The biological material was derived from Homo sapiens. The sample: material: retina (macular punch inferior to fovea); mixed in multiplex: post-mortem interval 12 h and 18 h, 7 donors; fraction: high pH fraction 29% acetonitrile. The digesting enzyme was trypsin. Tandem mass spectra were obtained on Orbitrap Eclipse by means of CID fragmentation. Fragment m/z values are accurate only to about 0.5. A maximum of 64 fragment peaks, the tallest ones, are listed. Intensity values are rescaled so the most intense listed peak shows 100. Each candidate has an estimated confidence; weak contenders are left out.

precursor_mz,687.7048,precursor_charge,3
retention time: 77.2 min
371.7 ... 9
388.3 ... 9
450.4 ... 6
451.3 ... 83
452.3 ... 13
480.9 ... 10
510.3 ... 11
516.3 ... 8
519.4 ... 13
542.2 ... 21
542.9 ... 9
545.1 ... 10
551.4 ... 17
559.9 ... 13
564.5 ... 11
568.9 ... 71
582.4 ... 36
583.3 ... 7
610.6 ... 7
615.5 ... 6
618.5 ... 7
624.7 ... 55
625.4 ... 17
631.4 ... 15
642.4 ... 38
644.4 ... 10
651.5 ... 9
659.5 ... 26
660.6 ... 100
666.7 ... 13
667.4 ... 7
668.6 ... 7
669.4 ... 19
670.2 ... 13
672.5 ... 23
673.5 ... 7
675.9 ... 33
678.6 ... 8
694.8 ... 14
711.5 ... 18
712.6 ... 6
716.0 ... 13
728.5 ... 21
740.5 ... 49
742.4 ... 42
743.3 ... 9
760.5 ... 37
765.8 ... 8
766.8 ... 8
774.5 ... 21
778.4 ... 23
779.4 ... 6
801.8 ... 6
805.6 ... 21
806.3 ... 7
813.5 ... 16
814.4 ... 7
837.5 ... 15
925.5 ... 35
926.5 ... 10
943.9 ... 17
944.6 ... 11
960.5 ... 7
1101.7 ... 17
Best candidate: (tmtpro)-ALAVDPTEFAC(cam)MK(tmtpro) (very strong)
Modifications: a TMTpro tag on the N-terminus, carbamidomethylation on C11 and a TMTpro tag on K13
Molecular formula: C79[13C]14H151N17[15N]4O26S2
Backbone bonds with an ion: 7 of 12
Protein: Photoreceptor-specific nuclear receptor (NR2E3, Q9Y5X4)
Protein positions: 312-324
Taxon: Homo sapiens
Neutral mass: 2060.093 Da
Stretches of unproven order: A1-V4, P6-E8
Matched peaks:
660.6,b_10(2+)
451.3,y_1
624.7,b_9(2+)
740.5,b_11(2+)
742.4,y_3
582.4,y_2
659.5,b_4
774.5,b_5
551.4,b_8(2+)
1101.7,b_8
813.5,y_4
452.3,y_1 M+1
644.4,y_8(2+)
480.9,y_5(2+)
743.3,y_3 M+1
651.5,b_10-H2O(2+)
371.7,y_3(2+)
960.5,y_5
583.3,y_2 M+1
814.4,y_4 M+1